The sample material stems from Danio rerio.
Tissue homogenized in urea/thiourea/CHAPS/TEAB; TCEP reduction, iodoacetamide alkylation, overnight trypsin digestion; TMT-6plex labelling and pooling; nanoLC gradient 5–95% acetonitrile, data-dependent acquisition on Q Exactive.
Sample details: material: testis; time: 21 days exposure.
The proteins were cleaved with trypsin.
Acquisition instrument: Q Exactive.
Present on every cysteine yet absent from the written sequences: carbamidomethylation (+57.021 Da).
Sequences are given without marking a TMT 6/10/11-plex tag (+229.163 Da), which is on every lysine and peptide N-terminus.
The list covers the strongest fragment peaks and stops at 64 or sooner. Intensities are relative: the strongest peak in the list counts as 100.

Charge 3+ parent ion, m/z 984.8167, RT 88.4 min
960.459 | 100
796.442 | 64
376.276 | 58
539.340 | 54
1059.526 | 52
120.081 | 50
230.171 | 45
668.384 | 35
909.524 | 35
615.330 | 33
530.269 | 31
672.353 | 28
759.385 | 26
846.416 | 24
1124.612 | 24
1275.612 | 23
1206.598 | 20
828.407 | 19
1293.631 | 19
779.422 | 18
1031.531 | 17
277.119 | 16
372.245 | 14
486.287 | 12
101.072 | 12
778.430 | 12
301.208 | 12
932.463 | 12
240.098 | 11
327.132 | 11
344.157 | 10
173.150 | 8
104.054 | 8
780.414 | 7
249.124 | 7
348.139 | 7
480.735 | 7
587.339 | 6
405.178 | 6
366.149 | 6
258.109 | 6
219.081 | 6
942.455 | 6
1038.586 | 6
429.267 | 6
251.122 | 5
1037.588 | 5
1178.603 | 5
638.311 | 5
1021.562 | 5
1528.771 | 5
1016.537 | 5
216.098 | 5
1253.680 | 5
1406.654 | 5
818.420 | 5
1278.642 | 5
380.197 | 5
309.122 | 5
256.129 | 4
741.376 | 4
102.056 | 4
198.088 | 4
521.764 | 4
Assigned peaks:
376.276: y1
539.340: y2
668.384: y3
796.442: y4
909.524: y5
1037.588: y6
1124.612: y7
301.208: b1
372.245: b2
429.267: b3
486.287: b4
615.330: b5
672.353: b6
759.385: b7
846.416: b8
960.459: b9
1059.526: b10
1206.598: b11
1293.631: b12
778.430: y4-H2O
779.422: y4-NH3
741.376: b7-H2O
828.407: b8-H2O
942.455: b9-H2O
1275.612: b12-H2O
1406.654: b13-H2O
587.339: a5
818.420: a8
932.463: a9
1031.531: a10
1178.603: a11
198.088: int(QS-H2O)
216.098: int(QS)
219.081: int(SM)
240.098: int(EQ-H2O)
249.124: int(FE-CO)
258.109: int(EQ)
277.119: int(FE)
344.157: int(QSQ)
348.139: int(FSM-H2O)
366.149: int(FSM)
405.178: int(FEQ)
101.072: immonium Q
102.056: immonium E
104.054: immonium M
120.081: immonium F
230.171: whole tag
1038.586: y6 isotope
Candidates, best first: {"AAGGEGSSNVFSMFEQSQIQEYK": 0.99}
Molecular formula: C123[13C]8H200N30[15N]2O43S
Precursor mass error: -3.2 ppm
Share of listed intensity explained: 89%
Bond coverage: 19 of 22
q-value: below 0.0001
Species: Danio rerio
Precursor neutral mass: 2951.428 Da
Stretches of unproven order: M13-Q16